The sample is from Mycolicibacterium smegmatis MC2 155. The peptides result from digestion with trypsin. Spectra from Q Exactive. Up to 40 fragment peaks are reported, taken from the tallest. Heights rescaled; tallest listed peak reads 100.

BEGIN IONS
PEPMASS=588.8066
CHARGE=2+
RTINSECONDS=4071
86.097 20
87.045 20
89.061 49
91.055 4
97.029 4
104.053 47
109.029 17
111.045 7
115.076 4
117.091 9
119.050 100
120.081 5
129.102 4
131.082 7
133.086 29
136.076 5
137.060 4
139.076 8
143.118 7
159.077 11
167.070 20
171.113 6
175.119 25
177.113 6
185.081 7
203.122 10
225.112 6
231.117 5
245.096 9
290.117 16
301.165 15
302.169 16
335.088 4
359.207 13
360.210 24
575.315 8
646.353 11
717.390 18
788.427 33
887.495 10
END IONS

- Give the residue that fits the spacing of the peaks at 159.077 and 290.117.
  The difference is 131.040, which corresponds to methionine (M), residue mass 131.040.

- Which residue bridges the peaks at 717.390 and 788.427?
  The residue matching the gap of 71.037 is alanine (A), residue mass 71.037.

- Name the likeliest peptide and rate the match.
  SAMVAAATLADR
Est. probability: 0.99

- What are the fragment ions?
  {"175.119": "y1", "575.315": "y5", "646.353": "y6", "717.390": "y7", "788.427": "y8", "887.495": "y9", "159.077": "b2", "290.117": "b3", "131.082": "a2", "86.097": "immonium L/I", "104.053": "immonium M"}

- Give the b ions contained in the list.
  b2 and b3.

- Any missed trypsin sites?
  The peptide contains none.